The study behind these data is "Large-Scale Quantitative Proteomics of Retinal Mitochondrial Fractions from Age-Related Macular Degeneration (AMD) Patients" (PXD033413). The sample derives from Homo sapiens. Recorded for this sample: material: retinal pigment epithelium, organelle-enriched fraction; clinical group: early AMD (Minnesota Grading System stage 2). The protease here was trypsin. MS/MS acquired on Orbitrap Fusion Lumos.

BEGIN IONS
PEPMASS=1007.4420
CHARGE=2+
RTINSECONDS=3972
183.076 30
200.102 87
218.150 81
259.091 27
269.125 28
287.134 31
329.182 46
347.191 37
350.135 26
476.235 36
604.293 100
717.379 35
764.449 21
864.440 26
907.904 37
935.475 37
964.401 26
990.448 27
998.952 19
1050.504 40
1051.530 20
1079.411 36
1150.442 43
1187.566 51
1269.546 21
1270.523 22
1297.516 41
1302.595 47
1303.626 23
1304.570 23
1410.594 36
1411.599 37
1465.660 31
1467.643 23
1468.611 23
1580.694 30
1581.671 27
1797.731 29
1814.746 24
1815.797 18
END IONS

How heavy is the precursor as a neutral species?
2012.869 Da = 2 × (m/z − 1.00728).

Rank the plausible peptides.
1. AQSFDYDHDAFLGAEEAK (secure)

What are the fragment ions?
b2-NH3 (183.076); b2 (200.102); y2 (218.150); internal-EE (259.091); b3-H2O (269.125); b3 (287.134); y3-H2O (329.182); y3 (347.191); internal-SFD (350.135); y4 (476.235); y6 (604.293); y7 (717.379); y8 (864.440); y16++ (907.904); y9 (935.475); y10 (1050.504); b9 (1079.411); b10 (1150.442); y11 (1187.566); b11 (1297.516); y12 (1302.595); b12 (1410.594); b12 iso1 (1411.599); y13 (1465.660); y14 (1580.694); y16-NH3 (1797.731)

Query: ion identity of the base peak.
mz=604.293; ion=y6; description=the last 6 residues (GAEEAK), charge 1+

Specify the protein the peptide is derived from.
Calumenin (CALU, O43852), residues 42 to 59.